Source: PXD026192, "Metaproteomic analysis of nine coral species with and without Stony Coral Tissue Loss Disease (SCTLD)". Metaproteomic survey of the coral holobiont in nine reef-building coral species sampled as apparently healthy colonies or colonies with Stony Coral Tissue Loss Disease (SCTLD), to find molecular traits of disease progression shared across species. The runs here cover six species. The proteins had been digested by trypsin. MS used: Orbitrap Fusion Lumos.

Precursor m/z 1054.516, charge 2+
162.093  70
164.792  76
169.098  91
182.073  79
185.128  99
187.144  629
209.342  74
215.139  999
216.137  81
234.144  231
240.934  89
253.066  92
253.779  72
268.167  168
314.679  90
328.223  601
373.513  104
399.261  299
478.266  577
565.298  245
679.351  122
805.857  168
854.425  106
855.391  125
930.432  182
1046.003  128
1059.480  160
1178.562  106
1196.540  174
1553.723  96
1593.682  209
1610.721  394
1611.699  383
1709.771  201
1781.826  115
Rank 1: TLLAVGGWNHENHNSPFSK
Conf.: very high
Next best: none close
Formula: C94H138N28O28
Measured neutral mass: 2107.017 Da
Residues whose order the peaks leave open: T1-L2, G6-N9, N12-N14, P16-F17, S18-K19
Annotated peaks:
162.093  70 "unknown"
164.792  76 "unknown"
169.098  91 "unknown"
182.073  79 "unknown"
185.128  99 "internal LA"
187.144  629 "a(2)"
209.342  74 "unknown"
215.139  999 "b(2)"
216.137  81 "y(2)-H2O"
234.144  231 "y(2)"
240.934  89 "unknown"
253.066  92 "unknown"
253.779  72 "unknown"
268.167  168 "unknown"
314.679  90 "unknown"
328.223  601 "b(3)"
373.513  104 "unknown"
399.261  299 "b(4)"
478.266  577 "y(4)"
565.298  245 "y(5)"
679.351  122 "unknown"
805.857  168 "y(14)++"
854.425  106 "unknown"
855.391  125 "y(15)++"
930.432  182 "y(8)"
1046.003  128 "precursor-NH3++"
1059.480  160 "y(9)"
1178.562  106 "unknown"
1196.540  174 "y(10)"
1553.723  96 "unknown"
1593.682  209 "y(14)-NH3"
1610.721  394 "y(14)"
1611.699  383 "unknown"
1709.771  201 "y(15)"
1781.826  115 "unknown"